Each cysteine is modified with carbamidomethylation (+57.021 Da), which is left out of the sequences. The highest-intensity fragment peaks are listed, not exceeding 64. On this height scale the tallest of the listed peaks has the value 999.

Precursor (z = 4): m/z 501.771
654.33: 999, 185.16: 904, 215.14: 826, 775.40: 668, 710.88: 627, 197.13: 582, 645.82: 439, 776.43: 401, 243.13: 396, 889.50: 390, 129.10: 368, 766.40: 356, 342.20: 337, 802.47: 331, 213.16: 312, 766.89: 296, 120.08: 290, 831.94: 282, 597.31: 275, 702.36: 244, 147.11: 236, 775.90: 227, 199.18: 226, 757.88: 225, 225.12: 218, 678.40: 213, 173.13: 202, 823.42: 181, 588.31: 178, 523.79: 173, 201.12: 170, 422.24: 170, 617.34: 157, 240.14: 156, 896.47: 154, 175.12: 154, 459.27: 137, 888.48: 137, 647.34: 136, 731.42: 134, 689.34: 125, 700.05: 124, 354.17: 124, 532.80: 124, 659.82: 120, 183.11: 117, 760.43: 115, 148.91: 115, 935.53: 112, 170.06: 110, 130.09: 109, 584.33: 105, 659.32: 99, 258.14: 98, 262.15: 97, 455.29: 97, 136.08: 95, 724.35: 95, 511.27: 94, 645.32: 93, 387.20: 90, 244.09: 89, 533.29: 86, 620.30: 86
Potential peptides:
- VIELELNEEEKKQFQK (0.99)
Explained intensity: 64%
Backbone bonds with an ion: 11 of 15
Source protein: L-lactate dehydrogenase (LDH1, A0A125YWC9)
Residues: 297-312
Precursor neutral mass: 2003.055 Da
Order not shown by the fragments: V1-I2, E10-K11, K12-Q13, F14-Q15
Peak assignments: y(1) = 147.11 | y(3) = 422.24 | y(5) = 678.40 | y(7) = 935.53 | y(8)²⁺ = 532.80 | y(9)²⁺ = 597.31 | y(10)²⁺ = 654.33 | y(11)²⁺ = 710.88 | y(12)²⁺ = 775.40 | y(13)²⁺ = 831.94 | y(14)²⁺ = 896.47 | b(2) = 213.16 | b(3) = 342.20 | b(4) = 455.29 | b(5) = 584.33 | y(1)-H2O = 129.10 | y(1)-NH3 = 130.09 | y(2)-NH3 = 258.14 | y(7)-H2O²⁺ = 459.27 | y(8)-H2O²⁺ = 523.79 | y(9)-H2O²⁺ = 588.31 | y(10)-H2O²⁺ = 645.32 | y(10)-NH3²⁺ = 645.82 | y(11)-NH3²⁺ = 702.36 | y(12)-H2O²⁺ = 766.40 | y(12)-NH3²⁺ = 766.89 | a(2) = 185.16 | int. IE-CO = 215.14 | int. IE-H2O = 225.12 | int. IE = 243.13 | int. NE = 244.09 | F immonium = 120.08

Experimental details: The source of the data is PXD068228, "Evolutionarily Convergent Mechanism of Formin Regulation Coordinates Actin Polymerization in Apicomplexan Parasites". Material from Toxoplasma gondii ME49 was analysed. Experimental condition: strain: ME49; extract: in-gel tryptic digest. Enzyme: trypsin. Source instrument: Orbitrap Eclipse.